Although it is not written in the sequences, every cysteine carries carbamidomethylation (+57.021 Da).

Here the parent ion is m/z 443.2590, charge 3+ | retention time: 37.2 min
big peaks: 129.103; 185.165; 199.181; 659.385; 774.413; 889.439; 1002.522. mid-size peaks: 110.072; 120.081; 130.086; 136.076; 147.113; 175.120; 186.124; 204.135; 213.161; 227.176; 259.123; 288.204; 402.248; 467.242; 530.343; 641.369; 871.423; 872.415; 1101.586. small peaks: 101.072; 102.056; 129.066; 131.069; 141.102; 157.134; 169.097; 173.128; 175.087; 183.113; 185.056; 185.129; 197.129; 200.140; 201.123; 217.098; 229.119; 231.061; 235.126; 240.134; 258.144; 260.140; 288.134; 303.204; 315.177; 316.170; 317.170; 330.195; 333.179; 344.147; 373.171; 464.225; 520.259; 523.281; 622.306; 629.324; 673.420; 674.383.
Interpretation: ILVIDDEKNIR
Estimated confidence: almost certain, 99%
Modifications: none; Chemical formula: C58H102N16O19; Calculated mass: 1326.7507 Da; Error: +3.4 ppm
Interpreted peaks:
m/z 889.44: y(7)+
m/z 185.17: int. LV-CO
m/z 1002.52: y(8)+
m/z 774.41: y(6)+
m/z 199.18: a(2)+
m/z 659.39: y(5)+
m/z 530.34: y(4)+
m/z 213.16: int. LV
m/z 175.12: y(1)+
m/z 641.37: y(5)-H2O+
m/z 402.25: y(3)+
m/z 227.18: b(2)+
m/z 872.42: y(7)-NH3+
m/z 871.42: y(7)-H2O+
m/z 1101.59: y(9)+
m/z 288.20: y(2)+
m/z 229.12: int. ID
m/z 344.15: int. IDD
m/z 240.13: int. EK-H2O
m/z 102.06: E immonium
m/z 258.14: int. EK
m/z 201.12: int. ID-CO
m/z 330.20: y(5)++
m/z 373.17: int. DEK
m/z 231.06: int. DD

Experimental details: The sample: material: cell pellet. The protease here was trypsin. Instrument: Q Exactive.